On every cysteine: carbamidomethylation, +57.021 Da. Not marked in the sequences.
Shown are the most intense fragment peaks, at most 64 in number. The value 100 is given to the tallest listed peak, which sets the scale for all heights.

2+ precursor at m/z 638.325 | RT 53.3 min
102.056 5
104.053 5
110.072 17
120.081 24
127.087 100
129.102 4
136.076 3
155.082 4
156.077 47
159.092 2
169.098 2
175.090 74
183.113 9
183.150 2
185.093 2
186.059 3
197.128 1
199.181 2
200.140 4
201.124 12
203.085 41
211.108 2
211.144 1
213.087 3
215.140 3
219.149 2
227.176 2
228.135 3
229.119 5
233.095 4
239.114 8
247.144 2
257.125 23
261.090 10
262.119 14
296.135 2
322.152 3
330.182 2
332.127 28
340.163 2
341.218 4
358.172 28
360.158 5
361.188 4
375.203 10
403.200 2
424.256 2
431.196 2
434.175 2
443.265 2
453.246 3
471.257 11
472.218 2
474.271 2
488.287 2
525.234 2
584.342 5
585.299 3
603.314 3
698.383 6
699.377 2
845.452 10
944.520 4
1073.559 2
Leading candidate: AMEVFNLLTTH
Match probability: 0.99
PTMs: none
Elemental formula: C57H90N14O17S
Explained intensity: 73%
Backbone bonds with an ion: 9 of 10
Precursor neutral mass: 1274.635 Da
Specificity: one end was not made by the enzyme
Stretches of unproven order: A1-M2
Assigned peaks: imm. E 102.056, imm. M 104.053, imm. H 110.072, imm. F 120.081, y1 156.077, a2 175.090, internal LT-H2O 197.128, internal LL-CO 199.181, internal NL-CO 200.140, internal EV-CO 201.124, b2 203.085, internal EV-H2O 211.108, internal LT 215.140, internal VF-CO 219.149, internal LL 227.176, internal NL 228.135, internal EV 229.119, internal ME-CO 233.095, y2-H2O 239.114, internal VF 247.144, y2 257.125, internal ME 261.090, internal FN 262.119, b3 332.127, y3-H2O 340.163, internal NLL 341.218, y3 358.172, internal MEV 360.158, internal VFN 361.188, internal FNL 375.203, a4 403.200, b4 431.196, y4-H2O 453.246, y4 471.257, internal VFNL 474.271, internal FNLL 488.287, y5 584.342, y6 698.383, y7 845.452, y8 944.520, y9 1073.559

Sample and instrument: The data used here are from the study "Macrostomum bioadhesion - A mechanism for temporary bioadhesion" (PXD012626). Sample organism: Macrostomum lignano. Experimental condition: strain: DV1. Enzymatic digestion was performed using trypsin. Fragmentation: HCD; instrument: Q Exactive.